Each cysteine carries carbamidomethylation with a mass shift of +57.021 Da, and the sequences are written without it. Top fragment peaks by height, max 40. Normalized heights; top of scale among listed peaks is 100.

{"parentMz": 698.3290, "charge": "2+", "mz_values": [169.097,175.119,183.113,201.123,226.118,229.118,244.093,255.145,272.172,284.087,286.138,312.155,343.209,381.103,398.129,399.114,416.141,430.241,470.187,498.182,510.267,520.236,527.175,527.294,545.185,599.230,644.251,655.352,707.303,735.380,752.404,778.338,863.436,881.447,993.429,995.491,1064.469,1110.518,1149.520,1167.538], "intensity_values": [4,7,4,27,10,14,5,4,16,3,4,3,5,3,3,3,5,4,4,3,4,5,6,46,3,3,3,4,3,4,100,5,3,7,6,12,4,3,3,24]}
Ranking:
* VEGDNEPQPSAPR [0.99]
Calculated mass: 1394.6426 Da; Precursor mass error: +0.6 ppm; Share of listed intensity explained: 84%; Bond coverage: 11 of 12; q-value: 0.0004; Order not shown by the fragments: V1-E2
Peak annotations: 169.10 (int. AP), 175.12 (y(1)), 201.12 (a(2)), 226.12 (int. PQ), 229.12 (b(2)), 244.09 (int. NE), 255.15 (y(2)-NH3), 272.17 (y(2)), 286.14 (b(3)), 343.21 (y(3)), 416.14 (int. EGDN), 430.24 (y(4)), 498.18 (b(5)-NH3), 510.27 (y(5)-NH3), 527.29 (y(5)), 644.25 (b(6)), 655.35 (y(6)), 735.38 (y(7)-NH3), 752.40 (y(7)), 863.44 (y(8)-H2O), 881.45 (y(8)), 995.49 (y(9)), 1110.52 (y(10)), 1149.52 (y(11)-H2O), 1167.54 (y(11))

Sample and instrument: Species listed for the study: Spodoptera frugiperda and Trichoplusia ni. Recorded for this sample: strain: Sf21; material: cells; extract: tryptic peptides, high pH reversed-phase prefractionated; method: MaxQuant Andromeda peak list, HCD FTMS. Protease used: trypsin. Multiply charged fragments may be listed at their singly charged m/z, since the data were charge-deconvoluted.